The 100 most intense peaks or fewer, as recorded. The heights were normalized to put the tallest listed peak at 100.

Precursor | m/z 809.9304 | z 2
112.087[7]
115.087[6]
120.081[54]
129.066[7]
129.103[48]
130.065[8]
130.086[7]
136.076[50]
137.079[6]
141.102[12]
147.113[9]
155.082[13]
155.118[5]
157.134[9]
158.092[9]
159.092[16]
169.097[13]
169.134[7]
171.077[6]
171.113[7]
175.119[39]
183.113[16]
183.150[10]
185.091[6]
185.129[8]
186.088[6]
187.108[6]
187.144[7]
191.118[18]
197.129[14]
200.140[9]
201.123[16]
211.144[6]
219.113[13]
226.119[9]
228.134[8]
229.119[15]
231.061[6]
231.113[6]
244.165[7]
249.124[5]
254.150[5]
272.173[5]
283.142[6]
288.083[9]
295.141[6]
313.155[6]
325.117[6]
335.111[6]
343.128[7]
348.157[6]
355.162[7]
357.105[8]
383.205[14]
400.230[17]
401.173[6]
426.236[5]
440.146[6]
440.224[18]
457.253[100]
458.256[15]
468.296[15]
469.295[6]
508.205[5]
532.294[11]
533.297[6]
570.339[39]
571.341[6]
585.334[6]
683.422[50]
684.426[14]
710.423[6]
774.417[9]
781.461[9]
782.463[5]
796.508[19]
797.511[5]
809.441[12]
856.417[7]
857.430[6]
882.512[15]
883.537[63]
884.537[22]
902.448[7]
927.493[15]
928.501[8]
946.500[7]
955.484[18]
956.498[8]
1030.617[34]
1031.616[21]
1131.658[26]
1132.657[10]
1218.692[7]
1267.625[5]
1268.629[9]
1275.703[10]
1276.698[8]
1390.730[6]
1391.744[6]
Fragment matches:
* 457.253 = y4+
* 883.537 = y8+
* 120.081 = immonium F
* 683.422 = y6+
* 175.119 = y1+
* 570.339 = y5+
* 1030.617 = y9+
* 1131.658 = y10+
* 884.537 = y8+ M+1
* 1031.616 = y9+ M+1
* 796.508 = y7+
* 440.224 = y4-NH3+
* 400.230 = y3+
* 201.123 = a2+
* 229.119 = b2+
* 458.256 = y4+ M+1
* 383.205 = y3-NH3+
* 684.426 = y6+ M+1
* 155.082 = int. GP
* 1132.657 = y10+ M+1
* 1275.703 = y12+
* 158.092 = y1-NH3+
* 288.083 = int. DDG
* 226.119 = int. PQ
* 1276.698 = y12+ M+1
* 171.113 = int. IG
* 112.087 = immonium R-NH3
* 1218.692 = y11+
* 571.341 = y5+ M+1
* 1390.730 = y13+
* 1391.744 = y13+ M+1
* 231.113 = int. TF-H2O
* 401.173 = b4+
* 231.061 = int. DD
* 283.142 = int. GPQ
* 797.511 = y7+ M+1
* 249.124 = int. TF
Peptide call: LDDGSTFSILIGPQR [firm, 99%]
Mods: none; Chemical formula: C71H115N19O24; Precursor mass error: +6.2 ppm; Share of listed intensity explained: 54%; Bonds covered: 12 of 14; From protein: Lipoprotein (NITMOv2_0832, A0A0K2G9J0); Taxon: Nitrospira moscoviensis; Measured neutral mass: 1617.846 Da; Stretches of unproven order: L1-D2, P13-Q14

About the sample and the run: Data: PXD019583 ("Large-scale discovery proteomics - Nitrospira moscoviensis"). The sample derives from Nitrospira moscoviensis. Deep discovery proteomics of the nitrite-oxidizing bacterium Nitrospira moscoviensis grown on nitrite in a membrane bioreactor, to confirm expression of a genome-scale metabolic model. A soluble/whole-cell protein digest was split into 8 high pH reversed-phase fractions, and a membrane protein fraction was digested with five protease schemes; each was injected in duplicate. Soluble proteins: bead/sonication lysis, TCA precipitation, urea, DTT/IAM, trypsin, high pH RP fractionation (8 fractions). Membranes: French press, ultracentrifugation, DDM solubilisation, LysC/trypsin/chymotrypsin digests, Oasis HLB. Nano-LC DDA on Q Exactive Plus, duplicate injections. Experimental condition: strain: M-1; genome: NZ_CP011801.1; material: cells; medium: NOB mineral salts medium with nitrite; setting: membrane bioreactor, steady state; extract: membrane protein fraction (DDM solubilised). Digestion: trypsin.